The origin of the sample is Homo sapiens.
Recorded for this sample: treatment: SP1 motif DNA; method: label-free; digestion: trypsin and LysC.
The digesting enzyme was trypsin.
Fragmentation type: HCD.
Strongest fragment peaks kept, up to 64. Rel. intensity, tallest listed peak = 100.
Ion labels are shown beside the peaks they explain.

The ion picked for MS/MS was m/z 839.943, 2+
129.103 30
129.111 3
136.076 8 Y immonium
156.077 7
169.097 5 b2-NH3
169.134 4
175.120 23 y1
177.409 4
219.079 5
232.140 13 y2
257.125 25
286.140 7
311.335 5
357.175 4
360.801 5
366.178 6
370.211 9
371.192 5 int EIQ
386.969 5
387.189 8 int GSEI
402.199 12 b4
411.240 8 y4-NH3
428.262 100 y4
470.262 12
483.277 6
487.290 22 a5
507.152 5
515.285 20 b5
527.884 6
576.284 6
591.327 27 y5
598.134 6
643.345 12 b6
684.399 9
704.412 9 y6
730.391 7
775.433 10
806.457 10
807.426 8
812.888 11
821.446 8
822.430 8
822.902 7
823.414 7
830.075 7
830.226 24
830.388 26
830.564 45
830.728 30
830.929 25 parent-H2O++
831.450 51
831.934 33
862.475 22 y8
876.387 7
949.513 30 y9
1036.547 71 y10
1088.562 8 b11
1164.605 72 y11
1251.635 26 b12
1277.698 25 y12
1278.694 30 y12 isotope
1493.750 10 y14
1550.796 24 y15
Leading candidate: KGSEIQSSSALYPVGR (confidence 0.99)
PTMs: none; Calculated monoisotopic mass: 1677.8686 Da; Protein match: Histone-lysine N-methyltransferase 2A (KMT2A, Q03164); Species: Homo sapiens